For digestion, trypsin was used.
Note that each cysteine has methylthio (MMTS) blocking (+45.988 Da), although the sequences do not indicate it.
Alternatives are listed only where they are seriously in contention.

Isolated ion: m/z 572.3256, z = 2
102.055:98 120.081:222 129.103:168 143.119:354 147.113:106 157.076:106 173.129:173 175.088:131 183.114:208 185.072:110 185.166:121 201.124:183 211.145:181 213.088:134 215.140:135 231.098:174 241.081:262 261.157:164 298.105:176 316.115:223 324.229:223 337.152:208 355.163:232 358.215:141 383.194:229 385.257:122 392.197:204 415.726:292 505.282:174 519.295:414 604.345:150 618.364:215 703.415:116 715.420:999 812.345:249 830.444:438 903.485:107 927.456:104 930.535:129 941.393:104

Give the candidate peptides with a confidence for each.
VTLPDVPGAFK
Match confidence: near certain

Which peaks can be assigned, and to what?
147.113 y1, 519.295 y5, 618.364 y6, 830.444 y8, 415.726 y8^2, 201.124 b2, 129.103 y1-H2O, 183.114 b2-H2O, 173.129 a2, 120.081 imm(F)

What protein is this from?
Threonine dehydratase, mitochondrial (ILV1, P00927), residues 397 to 407.

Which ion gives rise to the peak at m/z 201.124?
m/z 201.124 is assigned as b2, that is, the first 2 residues (VT), charge 1+.